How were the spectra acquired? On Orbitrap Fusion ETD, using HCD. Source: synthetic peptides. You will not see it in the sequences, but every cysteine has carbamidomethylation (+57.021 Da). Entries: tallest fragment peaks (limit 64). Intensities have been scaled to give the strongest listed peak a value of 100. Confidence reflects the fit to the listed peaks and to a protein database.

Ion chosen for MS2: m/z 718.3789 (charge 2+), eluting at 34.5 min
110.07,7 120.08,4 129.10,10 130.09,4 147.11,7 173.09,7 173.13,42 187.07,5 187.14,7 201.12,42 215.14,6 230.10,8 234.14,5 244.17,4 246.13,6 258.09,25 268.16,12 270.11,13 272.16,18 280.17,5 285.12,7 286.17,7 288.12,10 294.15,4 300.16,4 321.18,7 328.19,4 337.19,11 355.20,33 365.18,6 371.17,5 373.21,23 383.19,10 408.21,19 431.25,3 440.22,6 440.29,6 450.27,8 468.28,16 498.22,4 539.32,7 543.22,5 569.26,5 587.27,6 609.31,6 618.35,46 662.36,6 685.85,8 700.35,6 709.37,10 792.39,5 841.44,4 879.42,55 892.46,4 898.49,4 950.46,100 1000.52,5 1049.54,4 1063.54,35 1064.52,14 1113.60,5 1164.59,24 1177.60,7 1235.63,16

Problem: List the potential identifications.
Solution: SLATLACTPISSSK, probability 0.99

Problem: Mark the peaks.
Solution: 950.46 -> y9 | 879.42 -> y8 | 618.35 -> y6 | 201.12 -> b2 | 173.13 -> a2 | 1063.54 -> y10 | 355.20 -> b4-H2O | 1164.59 -> y11 | 373.21 -> b4 | 408.21 -> y4 | 272.16 -> b3 | 1235.63 -> y12 | 468.28 -> b5-H2O | 268.16 -> internal-LAT-H2O | 709.37 -> prec-H2O++ | 129.10 -> y1-H2O | 286.17 -> internal-LAT | 147.11 -> y1 | 173.09 -> internal-AT | 187.14 -> internal-TL-CO | 539.32 -> b6-H2O | 321.18 -> y3 | 440.22 -> y8++ | 609.31 -> y12-H2O++ | 215.14 -> internal-TL | 234.14 -> y2 | 130.09 -> y1-NH3 | 244.17 -> a3

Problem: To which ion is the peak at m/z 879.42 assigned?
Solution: At m/z 879.42: y8, corresponding to the last 8 residues (CTPISSSK), charge 1+.